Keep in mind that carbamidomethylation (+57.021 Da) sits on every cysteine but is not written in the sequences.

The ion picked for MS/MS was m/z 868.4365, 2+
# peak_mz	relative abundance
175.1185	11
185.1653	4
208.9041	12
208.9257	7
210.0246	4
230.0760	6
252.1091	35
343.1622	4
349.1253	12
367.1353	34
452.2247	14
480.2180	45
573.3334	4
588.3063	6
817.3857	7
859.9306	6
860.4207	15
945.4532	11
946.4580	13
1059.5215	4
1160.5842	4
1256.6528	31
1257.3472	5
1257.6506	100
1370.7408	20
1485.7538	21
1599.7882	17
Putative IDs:
1. HNDLPTLENEIGVER | good
PTMs: none
Theoretical neutral mass: 1734.8537 Da
Mass error: +2.7 ppm
Share of listed intensity explained: 50%
Cleavages seen: 6 of 14
What each peak is: y1 (175.1185), internal-ND (230.0760), b2 (252.1091), internal-NDL (343.1622), b3-H2O (349.1253), b3 (367.1353), a4 (452.2247), b4 (480.2180), y5 (573.3334), precursor-NH3++ (859.9306), y8 (945.4532), y8 isotope (946.4580), y11 (1256.6528)

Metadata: The sample was taken from Amycolatopsis mediterranei S699. Conditions of this sample: material: cells. Digestion enzyme: trypsin. What were the spectra measured on? Q Exactive.